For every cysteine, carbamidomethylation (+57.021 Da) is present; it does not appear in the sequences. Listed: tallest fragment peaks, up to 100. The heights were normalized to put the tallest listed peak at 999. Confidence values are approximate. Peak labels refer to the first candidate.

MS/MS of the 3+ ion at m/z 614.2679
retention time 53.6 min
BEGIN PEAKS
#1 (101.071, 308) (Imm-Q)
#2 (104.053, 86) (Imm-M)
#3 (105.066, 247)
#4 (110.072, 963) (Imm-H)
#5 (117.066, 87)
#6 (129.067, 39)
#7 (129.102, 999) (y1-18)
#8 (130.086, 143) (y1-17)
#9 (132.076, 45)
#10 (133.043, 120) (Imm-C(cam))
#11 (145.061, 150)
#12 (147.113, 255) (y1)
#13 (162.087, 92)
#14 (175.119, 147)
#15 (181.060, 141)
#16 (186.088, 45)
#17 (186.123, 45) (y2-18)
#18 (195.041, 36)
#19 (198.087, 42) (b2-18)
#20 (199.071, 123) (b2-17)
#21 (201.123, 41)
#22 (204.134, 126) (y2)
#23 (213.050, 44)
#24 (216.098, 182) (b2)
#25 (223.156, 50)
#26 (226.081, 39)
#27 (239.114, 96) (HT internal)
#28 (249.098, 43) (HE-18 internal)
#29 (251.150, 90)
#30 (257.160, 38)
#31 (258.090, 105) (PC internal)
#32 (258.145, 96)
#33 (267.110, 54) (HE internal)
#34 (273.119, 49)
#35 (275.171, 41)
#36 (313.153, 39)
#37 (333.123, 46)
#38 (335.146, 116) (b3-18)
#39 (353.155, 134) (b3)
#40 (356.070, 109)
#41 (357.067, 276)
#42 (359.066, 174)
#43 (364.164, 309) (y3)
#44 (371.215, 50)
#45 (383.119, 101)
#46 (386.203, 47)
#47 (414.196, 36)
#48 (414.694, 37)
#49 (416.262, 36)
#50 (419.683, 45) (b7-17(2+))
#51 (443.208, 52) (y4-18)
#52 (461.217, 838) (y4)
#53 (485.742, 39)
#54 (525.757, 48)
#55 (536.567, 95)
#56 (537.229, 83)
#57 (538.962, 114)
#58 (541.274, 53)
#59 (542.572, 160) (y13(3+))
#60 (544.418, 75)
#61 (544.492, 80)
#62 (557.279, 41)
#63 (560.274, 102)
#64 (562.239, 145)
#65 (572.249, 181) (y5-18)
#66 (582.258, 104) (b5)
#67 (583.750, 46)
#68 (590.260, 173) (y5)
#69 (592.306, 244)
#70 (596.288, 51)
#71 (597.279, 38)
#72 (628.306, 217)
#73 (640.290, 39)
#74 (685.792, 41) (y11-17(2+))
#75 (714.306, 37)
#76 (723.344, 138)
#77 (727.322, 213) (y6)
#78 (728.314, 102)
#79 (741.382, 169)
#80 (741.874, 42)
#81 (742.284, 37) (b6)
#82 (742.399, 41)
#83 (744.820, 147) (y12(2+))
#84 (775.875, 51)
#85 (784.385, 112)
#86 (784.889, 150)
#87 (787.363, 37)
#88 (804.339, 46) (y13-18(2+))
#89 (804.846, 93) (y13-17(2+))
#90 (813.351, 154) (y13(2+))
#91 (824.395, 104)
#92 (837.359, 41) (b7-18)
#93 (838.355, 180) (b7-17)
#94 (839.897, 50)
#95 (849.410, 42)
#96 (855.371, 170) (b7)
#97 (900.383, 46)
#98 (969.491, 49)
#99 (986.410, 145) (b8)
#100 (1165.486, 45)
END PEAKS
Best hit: SQHTQCLMQHEPCGK [0.99]
Modified residues: only the fixed ones | Monoisotopic mass: 1839.7815 Da | Error: +0.2 ppm | Matched intensity: 58% | Cleavages seen: 12 of 14 | Residues the ladder does not order: S1-Q2, T4-Q5

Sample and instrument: Sampled organism(s): Homo sapiens. Digestion of the proteins employed trypsin. Fragmentation method: HCD.